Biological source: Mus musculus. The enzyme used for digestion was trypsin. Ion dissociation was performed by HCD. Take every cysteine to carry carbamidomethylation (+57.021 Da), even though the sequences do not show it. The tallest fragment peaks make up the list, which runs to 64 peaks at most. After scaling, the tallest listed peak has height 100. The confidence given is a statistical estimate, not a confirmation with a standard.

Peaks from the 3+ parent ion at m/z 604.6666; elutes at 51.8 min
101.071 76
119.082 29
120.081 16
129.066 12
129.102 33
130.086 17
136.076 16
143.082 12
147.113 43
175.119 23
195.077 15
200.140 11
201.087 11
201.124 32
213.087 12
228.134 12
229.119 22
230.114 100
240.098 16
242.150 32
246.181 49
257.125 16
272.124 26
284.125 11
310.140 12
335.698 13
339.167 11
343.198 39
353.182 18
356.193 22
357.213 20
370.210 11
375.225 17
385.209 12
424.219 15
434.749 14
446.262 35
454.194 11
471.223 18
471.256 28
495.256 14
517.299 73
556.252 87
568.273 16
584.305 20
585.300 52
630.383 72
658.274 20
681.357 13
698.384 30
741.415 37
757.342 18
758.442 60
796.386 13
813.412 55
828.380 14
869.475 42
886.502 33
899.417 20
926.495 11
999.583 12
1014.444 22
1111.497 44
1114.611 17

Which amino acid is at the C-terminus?
The residue is lysine (K).

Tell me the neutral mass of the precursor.
Multiplying (m/z − 1.00728) by 3 gives a neutral mass of 1810.978 Da.

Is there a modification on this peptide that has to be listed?
No, nothing to report.

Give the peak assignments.
101.071: immonium Q
129.102: y(1)-H2O
130.086: y(1)-NH3
143.082: int. AA
147.113: y(1)
200.140: int. NI-CO
201.087: int. AE
201.124: int. ID-CO
213.087: b(2)-NH3
228.134: int. NI
229.119: int. ID
230.114: b(2)
242.150: int. QI
246.181: y(2)
257.125: int. QQ
272.124: int. AAE
343.198: b(3)
356.193: int. IQN
357.213: y(3)-H2O
370.210: int. QIQ
375.225: y(3)
385.209: int. LAAE
434.749: y(8)-H2O^2
446.262: y(4)
471.223: int. QNID
471.256: b(4)
517.299: y(5)
568.273: b(5)-NH3
585.300: b(5)
630.383: y(6)
681.357: b(6)-NH3
698.384: b(6)
741.415: y(7)-NH3
758.442: y(7)
796.386: b(7)-NH3
813.412: b(7)
869.475: y(8)-NH3
886.502: y(8)
926.495: b(8)
999.583: y(9)
1114.611: y(10)

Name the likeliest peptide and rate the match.
#1 TQIQNIDIQQLAAEVK (confident)

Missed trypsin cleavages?
No, none.

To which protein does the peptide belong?
Apolipoprotein B-100 (Apob, E9Q414), residues 2270 to 2285.

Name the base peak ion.
That peak, m/z 230.114, is b(2): the first 2 residues (TQ), charge 1+.